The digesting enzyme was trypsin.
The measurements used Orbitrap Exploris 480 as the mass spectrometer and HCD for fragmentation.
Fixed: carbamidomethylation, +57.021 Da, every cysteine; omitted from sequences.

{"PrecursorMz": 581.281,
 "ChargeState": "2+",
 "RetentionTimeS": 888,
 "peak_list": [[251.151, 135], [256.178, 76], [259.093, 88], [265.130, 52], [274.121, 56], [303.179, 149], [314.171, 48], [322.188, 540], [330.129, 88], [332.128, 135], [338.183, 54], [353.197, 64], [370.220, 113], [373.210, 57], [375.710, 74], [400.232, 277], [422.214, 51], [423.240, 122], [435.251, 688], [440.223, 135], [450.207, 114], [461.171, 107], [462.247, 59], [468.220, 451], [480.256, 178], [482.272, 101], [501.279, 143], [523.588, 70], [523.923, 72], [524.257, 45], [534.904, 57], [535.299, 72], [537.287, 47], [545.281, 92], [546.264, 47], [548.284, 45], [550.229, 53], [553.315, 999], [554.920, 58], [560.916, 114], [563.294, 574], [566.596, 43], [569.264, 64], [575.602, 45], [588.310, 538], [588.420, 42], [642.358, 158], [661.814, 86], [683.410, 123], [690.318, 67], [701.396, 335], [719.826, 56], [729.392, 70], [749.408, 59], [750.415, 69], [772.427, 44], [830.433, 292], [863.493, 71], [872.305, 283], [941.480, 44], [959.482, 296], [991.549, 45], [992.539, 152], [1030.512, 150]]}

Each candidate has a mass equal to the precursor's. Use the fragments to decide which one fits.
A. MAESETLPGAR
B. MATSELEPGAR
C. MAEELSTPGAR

C

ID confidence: 99%
Ions assigned: 303.179 = y3, 330.129 = int. AEE, 332.128 = b3, 400.232 = y4, 461.171 = b4, 501.279 = y5, 588.310 = y6, 701.396 = y7, 830.433 = y8, 959.482 = y9, 1030.512 = y10